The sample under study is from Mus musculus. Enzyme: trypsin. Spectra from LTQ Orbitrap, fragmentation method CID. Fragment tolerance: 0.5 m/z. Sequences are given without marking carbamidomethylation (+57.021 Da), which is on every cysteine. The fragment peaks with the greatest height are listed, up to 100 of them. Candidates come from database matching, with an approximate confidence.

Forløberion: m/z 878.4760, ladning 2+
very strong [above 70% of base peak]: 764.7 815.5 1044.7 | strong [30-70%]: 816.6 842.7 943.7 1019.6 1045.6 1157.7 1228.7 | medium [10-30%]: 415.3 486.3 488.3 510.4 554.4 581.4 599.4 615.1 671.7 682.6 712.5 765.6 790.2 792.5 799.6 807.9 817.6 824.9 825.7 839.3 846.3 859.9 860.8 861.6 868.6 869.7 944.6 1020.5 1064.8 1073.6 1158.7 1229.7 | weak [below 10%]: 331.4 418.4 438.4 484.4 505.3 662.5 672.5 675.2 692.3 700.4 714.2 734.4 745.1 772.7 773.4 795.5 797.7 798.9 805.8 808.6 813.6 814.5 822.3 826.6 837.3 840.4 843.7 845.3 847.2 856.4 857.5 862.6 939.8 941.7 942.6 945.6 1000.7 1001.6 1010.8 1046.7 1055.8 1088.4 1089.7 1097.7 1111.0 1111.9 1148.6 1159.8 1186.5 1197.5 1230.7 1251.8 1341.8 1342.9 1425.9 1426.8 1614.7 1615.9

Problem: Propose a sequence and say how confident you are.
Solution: LDGELAITKPNVSSPSK (confident, 99%)

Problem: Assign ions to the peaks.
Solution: 331.4 -> y3, 418.4 -> y4, 505.3 -> y5, 815.5 -> y8, 943.7 -> y9, 1044.7 -> y10, 1157.7 -> y11, 1228.7 -> y12, 615.1 -> y12(2+), 1341.8 -> y13, 671.7 -> y13(2+), 764.7 -> y15(2+), 415.3 -> b4, 599.4 -> b6, 712.5 -> b7, 813.6 -> b8, 941.7 -> b9, 1251.8 -> b12, 1425.9 -> b14, 488.3 -> y5-NH3, 700.4 -> y7-H2O, 510.4 -> b5-H2O, 581.4 -> b6-H2O, 795.5 -> b8-H2O, 869.7 -> p-H2O(2+), 816.6 -> y8 iso1, 942.6 -> b9 iso1, 944.6 -> y9 iso1, 1045.6 -> y10 iso1, 1158.7 -> y11 iso1, 1229.7 -> y12 iso1, 1342.9 -> y13 iso1